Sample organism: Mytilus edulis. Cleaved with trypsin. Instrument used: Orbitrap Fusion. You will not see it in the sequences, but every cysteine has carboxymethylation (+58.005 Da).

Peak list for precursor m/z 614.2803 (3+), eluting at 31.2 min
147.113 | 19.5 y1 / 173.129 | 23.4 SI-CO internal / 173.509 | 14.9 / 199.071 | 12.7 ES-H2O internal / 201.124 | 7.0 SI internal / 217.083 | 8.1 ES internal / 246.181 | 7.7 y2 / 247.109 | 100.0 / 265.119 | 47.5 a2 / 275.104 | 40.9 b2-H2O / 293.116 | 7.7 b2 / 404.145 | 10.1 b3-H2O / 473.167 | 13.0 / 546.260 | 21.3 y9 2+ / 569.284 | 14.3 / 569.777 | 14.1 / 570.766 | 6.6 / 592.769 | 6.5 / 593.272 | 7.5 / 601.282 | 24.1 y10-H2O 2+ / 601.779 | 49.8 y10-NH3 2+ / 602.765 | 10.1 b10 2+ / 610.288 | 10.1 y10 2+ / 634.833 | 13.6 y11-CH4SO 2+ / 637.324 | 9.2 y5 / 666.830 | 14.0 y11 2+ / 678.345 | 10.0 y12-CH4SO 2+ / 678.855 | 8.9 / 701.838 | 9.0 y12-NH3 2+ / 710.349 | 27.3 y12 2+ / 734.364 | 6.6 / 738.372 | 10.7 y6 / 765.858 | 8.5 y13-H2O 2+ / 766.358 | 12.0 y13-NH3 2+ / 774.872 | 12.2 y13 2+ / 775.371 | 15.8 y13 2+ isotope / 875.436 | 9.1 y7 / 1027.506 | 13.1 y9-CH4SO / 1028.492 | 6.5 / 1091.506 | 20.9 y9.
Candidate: EYESIQSEHTM(+15.99)E(+14.02)TVK (prob. 85%)
Mods: oxidation on M11 and methylation on E12
Mass error: -0.3 ppm
Explained intensity: 71%
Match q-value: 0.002
Species: Mytilus edulis
Measured neutral mass: 1839.819 Da
Order not fixed by the main ion series: E1-Y2, S7-E8, M11-T13